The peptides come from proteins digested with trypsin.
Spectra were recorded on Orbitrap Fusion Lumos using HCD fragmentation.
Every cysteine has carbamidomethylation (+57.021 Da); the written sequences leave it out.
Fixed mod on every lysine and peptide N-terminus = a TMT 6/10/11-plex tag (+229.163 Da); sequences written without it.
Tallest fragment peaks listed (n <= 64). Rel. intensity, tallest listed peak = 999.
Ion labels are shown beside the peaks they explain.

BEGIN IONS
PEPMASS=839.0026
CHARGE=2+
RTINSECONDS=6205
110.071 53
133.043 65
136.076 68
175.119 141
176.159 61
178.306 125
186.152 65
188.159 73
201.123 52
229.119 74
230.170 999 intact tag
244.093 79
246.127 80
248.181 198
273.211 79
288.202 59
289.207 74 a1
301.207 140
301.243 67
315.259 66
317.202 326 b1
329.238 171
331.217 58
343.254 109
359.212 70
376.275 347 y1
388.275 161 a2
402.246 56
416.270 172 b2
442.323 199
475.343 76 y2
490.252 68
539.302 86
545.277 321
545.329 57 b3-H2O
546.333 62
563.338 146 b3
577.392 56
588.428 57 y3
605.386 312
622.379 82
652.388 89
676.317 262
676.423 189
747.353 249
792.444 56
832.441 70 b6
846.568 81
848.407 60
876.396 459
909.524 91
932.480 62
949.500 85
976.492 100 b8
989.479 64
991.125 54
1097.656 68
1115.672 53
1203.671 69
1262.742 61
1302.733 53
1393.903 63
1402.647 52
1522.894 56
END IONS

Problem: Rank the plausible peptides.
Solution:
- SVFGPDGSLLVK, 99%